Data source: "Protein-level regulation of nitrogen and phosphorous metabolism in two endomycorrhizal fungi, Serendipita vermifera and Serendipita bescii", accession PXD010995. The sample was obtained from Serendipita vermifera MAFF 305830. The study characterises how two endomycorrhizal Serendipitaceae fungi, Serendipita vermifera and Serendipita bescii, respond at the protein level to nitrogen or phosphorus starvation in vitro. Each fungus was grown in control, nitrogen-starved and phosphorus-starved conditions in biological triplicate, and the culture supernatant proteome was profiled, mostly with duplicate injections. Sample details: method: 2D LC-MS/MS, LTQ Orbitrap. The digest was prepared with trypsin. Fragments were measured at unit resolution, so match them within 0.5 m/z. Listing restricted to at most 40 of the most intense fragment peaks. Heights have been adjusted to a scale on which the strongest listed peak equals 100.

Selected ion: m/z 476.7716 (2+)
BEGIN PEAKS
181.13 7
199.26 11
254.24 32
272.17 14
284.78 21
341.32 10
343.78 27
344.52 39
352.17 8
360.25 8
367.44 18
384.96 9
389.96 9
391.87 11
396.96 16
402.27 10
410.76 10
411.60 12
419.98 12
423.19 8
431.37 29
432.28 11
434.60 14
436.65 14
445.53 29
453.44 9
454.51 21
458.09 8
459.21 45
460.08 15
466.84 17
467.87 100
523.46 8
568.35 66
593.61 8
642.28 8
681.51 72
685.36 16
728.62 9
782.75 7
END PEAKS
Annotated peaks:
y(3) +GQR 360.25
y(4) +A 431.37
y(5) +H 568.35
y(5)²⁺ 284.78
y(6) +I 681.51
y(6)²⁺ 341.32
y(7)²⁺ +T 391.87
b(2) +[Carbamidomethyl]-LT 272.17
b(5) +IHA 593.61
b(7)²⁺ +GQ 389.96
b(2)-H2O 254.24
b(3)-H2O 367.44
prec-H2O²⁺ 467.87
y(4) 13C 432.28
Proposed sequence: [Carbamidomethyl]-LTIHAGQR
Conf.: likely, 80%